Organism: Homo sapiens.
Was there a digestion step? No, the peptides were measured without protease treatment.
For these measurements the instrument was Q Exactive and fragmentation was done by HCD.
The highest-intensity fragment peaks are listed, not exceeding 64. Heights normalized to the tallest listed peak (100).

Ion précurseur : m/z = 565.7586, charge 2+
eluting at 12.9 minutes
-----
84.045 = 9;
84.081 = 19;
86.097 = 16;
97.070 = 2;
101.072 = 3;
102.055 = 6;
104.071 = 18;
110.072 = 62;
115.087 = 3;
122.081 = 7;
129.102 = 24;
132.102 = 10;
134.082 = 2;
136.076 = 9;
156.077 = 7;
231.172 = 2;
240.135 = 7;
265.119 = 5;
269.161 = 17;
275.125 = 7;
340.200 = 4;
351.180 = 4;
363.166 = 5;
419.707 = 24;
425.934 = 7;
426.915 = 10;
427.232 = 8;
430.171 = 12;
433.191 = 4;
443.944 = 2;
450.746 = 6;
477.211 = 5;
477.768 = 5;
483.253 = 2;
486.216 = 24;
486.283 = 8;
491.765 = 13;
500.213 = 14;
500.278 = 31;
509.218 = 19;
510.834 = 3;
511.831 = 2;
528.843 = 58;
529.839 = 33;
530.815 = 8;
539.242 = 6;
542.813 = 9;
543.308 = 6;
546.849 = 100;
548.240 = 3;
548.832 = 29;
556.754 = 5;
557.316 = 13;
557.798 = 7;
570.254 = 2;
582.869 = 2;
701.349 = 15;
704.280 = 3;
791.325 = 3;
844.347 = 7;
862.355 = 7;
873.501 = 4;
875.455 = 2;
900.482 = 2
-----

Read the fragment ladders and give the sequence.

Charge 2+ and m/z 565.7586 put the neutral mass of the precursor at 1129.503 Da.

Reading from the C-terminal end, the y series starts at water plus a proton (19.018):
y1 132.102: +113.084 = L/I
y2 269.161: +137.059 = H
y3 340.200: +71.039 = A
y4 427.232: +87.032 = S
y6 701.349: +274.117 = tentatively H + H
From the final y ion to the full peptide (MH+): 429.16 = a stretch that the mass alone does not identify

From the N-terminus, the b series, with one proton (1.007) as its origin:
b ion 430.171: +429.164 = a stretch that the mass alone does not identify
b ion 704.280: +274.109 = tentatively H + H
b ion 791.325: +87.045 = S
b ion 862.355: +71.030 = A
From the last b ion to the whole peptide (MH+ - H2O): 250.14 = possibly H + L/I

Reading, N- to C-terminus: <429.164><274.109>SAHL (unresolved stretches are given as masses). Each L may be isoleucine.

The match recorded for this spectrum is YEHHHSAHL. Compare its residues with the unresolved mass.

The gap of 429.164 is YEH, calculated 429.165.
The gap of 274.109 is HH, calculated 274.118.
Calculated mass 1129.505 Da; observed 1129.503 Da.

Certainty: very high
Labelled peaks: 132.10 [y1]; 269.16 [y2]; 340.20 [y3]; 427.23 [y4]; 701.35 [y6]; 351.18 [y6²⁺]; 419.71 [y7²⁺]; 430.17 [b3]; 704.28 [b5]; 791.33 [b6]; 862.36 [b7]; 500.21 [b8²⁺]; 844.35 [b7-H2O]; 265.12 [a2]; 556.75 [parent-H2O²⁺]; 84.05 [imm. E-H2O]; 86.10 [imm. L/I]; 102.06 [imm. E]; 110.07 [imm. H]; 136.08 [imm. Y]